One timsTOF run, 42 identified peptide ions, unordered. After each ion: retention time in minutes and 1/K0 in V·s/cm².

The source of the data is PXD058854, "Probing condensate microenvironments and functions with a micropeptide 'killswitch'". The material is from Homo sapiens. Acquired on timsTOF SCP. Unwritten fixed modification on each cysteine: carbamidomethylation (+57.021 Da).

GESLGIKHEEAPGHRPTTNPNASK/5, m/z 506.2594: 13.1 min, 1/K0 0.856
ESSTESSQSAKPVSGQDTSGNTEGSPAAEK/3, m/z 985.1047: 12.6 min, 1/K0 1.013
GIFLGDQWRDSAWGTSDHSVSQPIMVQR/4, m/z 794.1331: 44.5 min, 1/K0 1.015
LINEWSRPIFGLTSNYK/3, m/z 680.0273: 45.8 min, 1/K0 0.943
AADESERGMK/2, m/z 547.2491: 10.6 min, 1/K0 0.867
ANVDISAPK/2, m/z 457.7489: 18.6 min, 1/K0 0.789
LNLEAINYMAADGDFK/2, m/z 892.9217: 48.0 min, 1/K0 1.110
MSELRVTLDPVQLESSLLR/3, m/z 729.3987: 55.4 min, 1/K0 0.901
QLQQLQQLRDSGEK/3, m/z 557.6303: 23.3 min, 1/K0 0.833
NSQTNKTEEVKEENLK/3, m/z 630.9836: 12.2 min, 1/K0 0.908
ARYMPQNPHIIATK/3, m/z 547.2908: 21.9 min, 1/K0 0.860
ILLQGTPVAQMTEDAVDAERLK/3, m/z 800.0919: 50.2 min, 1/K0 1.032
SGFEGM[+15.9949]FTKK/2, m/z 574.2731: 28.0 min, 1/K0 0.902
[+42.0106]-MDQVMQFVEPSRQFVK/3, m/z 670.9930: 55.7 min, 1/K0 0.893
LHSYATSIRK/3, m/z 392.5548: 12.7 min, 1/K0 0.726
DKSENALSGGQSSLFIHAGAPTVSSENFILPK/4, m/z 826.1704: 47.1 min, 1/K0 1.095
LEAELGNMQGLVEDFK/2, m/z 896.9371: 50.5 min, 1/K0 1.108
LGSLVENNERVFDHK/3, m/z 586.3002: 26.4 min, 1/K0 0.838
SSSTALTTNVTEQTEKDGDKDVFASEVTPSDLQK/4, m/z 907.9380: 36.5 min, 1/K0 1.103
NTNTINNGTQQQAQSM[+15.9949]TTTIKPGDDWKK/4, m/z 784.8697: 27.5 min, 1/K0 0.991
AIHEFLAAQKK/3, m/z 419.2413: 17.7 min, 1/K0 0.752
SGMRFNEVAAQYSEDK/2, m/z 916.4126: 27.8 min, 1/K0 1.115
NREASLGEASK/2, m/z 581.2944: 11.3 min, 1/K0 0.897
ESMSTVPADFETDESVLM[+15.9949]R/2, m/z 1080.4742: 40.9 min, 1/K0 1.233
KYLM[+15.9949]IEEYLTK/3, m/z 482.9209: 37.2 min, 1/K0 0.735
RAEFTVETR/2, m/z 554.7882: 17.1 min, 1/K0 0.880
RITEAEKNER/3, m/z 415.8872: 10.4 min, 1/K0 0.775
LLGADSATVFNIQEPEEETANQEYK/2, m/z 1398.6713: 44.2 min, 1/K0 1.363
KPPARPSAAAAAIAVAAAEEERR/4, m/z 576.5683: 32.0 min, 1/K0 0.939
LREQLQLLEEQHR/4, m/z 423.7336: 27.5 min, 1/K0 0.738
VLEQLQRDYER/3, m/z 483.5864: 24.3 min, 1/K0 0.767
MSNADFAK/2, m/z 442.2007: 15.1 min, 1/K0 0.806
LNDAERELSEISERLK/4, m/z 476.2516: 40.1 min, 1/K0 0.784
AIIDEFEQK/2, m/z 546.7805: 32.0 min, 1/K0 0.873
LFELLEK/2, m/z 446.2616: 40.6 min, 1/K0 0.790
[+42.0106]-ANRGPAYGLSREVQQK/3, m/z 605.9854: 23.4 min, 1/K0 0.905
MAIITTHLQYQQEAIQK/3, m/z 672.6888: 34.6 min, 1/K0 0.918
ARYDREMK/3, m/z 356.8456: 10.8 min, 1/K0 0.676
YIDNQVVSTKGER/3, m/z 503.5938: 16.7 min, 1/K0 0.846
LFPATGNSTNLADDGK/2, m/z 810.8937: 43.4 min, 1/K0 1.076
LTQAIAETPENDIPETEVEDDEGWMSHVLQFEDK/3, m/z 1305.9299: 55.7 min, 1/K0 1.161
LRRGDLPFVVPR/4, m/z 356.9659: 33.0 min, 1/K0 0.731